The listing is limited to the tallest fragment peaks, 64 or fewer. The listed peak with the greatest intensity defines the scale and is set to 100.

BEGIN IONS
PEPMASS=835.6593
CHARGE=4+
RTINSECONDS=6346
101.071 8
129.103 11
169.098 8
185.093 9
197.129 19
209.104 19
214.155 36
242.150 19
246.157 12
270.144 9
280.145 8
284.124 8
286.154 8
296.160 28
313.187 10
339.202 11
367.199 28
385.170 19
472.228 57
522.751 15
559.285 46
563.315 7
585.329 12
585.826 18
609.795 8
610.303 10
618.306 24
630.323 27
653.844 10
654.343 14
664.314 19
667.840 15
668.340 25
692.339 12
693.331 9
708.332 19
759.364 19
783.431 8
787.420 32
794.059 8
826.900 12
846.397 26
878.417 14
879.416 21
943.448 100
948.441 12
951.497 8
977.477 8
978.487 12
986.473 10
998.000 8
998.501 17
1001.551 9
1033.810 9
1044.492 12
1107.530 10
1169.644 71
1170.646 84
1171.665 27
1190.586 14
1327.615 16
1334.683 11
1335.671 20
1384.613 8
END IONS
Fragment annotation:
y2 +AR: 246.157
y5 +PSE: 559.285
y5^2: 280.145
y6 +A: 630.323
y7 +E: 759.364
y8 +S: 846.397
y9 +P: 943.448
y9^2: 472.228
y10 +T: 1044.492
y10^2: 522.751
y13 +PGE: 1327.615
y13^2: 664.314
y26^3: 948.441
b2 +QL: 242.150
b3 +A: 313.187
b3-NH3: 296.160
b4-NH3: 367.199
b18-H2O^2: 998.000
b18-NH3^2: 998.501
a1: 101.071
a2: 214.155
internal AP: 169.098
internal PS: 185.093
internal ADP: 284.124
internal PGET: 385.170
ID: QLAALTLEDEEEVKKEADPGETPSEAPSEAR [fairly confident, 90%]
Modifications: none
Mass error: +2.4 ppm
Bonds covered: 11 of 30
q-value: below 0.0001
Source protein: 1-phosphatidylinositol 4,5-bisphosphate phosphodiesterase beta-1 (PLCB1, Q9NQ66)
Protein positions: 826-856
Order not shown by the fragments: Q1-L2, A4-L5, T6-D18, P19-E21, P27-E29, A30-R31
Probable co-eluting peptide: AHEEQLKEAQAVPATLPELEATK (3+), giving b2 209.104, b6 708.332, y7 787.420, y9 1001.551, y11 1169.644

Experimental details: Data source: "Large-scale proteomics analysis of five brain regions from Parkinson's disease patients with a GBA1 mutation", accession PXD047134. Species sampled: Homo sapiens. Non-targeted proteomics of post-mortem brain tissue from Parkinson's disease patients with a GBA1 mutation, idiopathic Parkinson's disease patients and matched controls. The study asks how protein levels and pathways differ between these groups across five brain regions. Recorded for this sample: material: brain tissue; clinical group: idiopathic Parkinson's disease. Enzyme used for proteolysis: trypsin. Fragmentation was carried out by HCD, with Q Exactive HF as the instrument.